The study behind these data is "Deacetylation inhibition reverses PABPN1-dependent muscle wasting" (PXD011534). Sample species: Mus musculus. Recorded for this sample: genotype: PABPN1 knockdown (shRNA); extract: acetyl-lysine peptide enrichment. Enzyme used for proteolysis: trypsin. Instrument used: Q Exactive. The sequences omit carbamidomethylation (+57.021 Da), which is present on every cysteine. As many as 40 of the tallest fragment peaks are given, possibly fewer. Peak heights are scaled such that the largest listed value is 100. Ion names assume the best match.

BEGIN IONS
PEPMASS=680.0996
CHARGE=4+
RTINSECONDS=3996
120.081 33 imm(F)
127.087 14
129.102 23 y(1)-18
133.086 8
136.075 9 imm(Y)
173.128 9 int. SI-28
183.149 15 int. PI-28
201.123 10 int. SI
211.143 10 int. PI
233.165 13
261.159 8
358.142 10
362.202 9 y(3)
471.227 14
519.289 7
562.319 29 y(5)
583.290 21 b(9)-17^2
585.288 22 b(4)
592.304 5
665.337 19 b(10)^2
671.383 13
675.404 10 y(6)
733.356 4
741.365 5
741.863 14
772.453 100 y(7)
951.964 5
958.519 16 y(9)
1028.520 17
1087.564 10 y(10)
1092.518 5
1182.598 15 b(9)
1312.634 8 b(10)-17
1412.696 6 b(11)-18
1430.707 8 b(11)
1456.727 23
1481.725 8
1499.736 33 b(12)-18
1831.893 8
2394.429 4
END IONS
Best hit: YRQHPDTLK[Carbamyl]FTSIEDAPITVQSK [40%]